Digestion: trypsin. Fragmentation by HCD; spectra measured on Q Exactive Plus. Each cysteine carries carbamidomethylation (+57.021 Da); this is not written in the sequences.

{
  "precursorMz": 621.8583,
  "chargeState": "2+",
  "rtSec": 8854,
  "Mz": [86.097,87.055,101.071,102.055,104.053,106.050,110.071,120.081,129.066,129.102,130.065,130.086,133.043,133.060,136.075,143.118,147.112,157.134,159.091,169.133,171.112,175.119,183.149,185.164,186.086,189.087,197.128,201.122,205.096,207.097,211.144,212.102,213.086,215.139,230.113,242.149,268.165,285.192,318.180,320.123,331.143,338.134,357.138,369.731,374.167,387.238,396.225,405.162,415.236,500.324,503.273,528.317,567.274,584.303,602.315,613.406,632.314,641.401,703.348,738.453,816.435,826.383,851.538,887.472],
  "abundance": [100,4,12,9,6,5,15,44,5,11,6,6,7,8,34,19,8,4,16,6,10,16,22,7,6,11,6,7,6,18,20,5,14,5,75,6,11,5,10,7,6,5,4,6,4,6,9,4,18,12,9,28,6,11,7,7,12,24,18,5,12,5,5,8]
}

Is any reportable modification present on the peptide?
No reportable modification.

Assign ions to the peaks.
ion	m/z
y1+ +S	106.050
y2+ +T	207.097
y6+	602.315
b2+ +IP	211.144
b5+ +IGF	528.317
b6+ +I	641.401
b7+ +P	738.453
b8+ +L	851.538
y2-H2O+	189.087
y4-H2O+	374.167
y6-H2O+	584.303
a2+	183.149
a5+	500.324
a6+	613.406
internal PIG	268.165
internal IGF	318.180
internal PLGQ	396.225
internal PIGF	415.236
L/I immonium	86.097
Q immonium	101.071
F immonium	120.081

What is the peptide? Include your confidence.
IPIGFIPLGQTS
Estimated probability: 99%

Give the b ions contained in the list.
b2, b5, b6, b7 and b8.

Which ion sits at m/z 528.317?
m/z 528.317 is identified as b5+, representing the first 5 residues (IPIGF), charge 1+.